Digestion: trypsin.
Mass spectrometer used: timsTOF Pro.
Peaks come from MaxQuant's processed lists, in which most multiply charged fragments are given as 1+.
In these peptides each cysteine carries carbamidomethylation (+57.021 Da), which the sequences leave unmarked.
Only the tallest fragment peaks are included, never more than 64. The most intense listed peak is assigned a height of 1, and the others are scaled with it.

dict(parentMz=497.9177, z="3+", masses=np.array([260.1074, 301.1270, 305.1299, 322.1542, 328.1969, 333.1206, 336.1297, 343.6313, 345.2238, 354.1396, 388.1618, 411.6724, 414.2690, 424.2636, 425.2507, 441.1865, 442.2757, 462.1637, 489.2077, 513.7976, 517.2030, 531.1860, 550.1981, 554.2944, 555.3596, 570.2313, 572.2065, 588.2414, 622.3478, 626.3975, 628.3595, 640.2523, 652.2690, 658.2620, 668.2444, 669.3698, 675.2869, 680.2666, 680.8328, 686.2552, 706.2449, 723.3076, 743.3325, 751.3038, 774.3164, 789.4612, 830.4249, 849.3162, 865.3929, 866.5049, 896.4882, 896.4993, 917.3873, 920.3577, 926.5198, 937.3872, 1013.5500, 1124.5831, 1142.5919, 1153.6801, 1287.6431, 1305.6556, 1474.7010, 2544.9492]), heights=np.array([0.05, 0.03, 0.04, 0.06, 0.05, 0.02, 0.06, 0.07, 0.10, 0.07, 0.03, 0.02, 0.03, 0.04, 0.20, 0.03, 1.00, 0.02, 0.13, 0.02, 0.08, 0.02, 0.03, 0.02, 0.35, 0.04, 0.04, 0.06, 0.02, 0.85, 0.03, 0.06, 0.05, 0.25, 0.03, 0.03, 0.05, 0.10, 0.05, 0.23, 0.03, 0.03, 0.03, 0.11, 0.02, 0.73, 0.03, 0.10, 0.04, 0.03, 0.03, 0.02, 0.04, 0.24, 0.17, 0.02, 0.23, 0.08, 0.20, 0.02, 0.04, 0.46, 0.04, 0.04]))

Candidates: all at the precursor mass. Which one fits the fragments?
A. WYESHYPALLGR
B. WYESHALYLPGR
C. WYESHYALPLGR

It is C, WYESHYALPLGR. Ion matches (b and y): 7 for A, 7 for B and 10 for C.

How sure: almost certain, 99%
Peak assignments:
| m/z | ion |
|---|---|
| 301.1270 | HY internal |
| 322.1542 | a2+ |
| 328.1969 | y3-NH3+ |
| 336.1297 | ESH-H2O internal |
| 345.2238 | y3+ |
| 354.1396 | ESH internal |
| 388.1618 | SHY internal |
| 424.2636 | y4-H2O+ |
| 425.2507 | y4-NH3+ |
| 442.2757 | y4+ |
| 517.2030 | YESH internal |
| 555.3596 | y5+ |
| 626.3975 | y6+ |
| 789.4612 | y7+ |
| 926.5198 | y8+ |
| 937.3872 | b7+ |
| 1013.5500 | y9+ |
| 1124.5831 | y10-H2O+ |
| 1142.5919 | y10+ |
| 1287.6431 | y11-H2O+ |
| 1305.6556 | y11+ |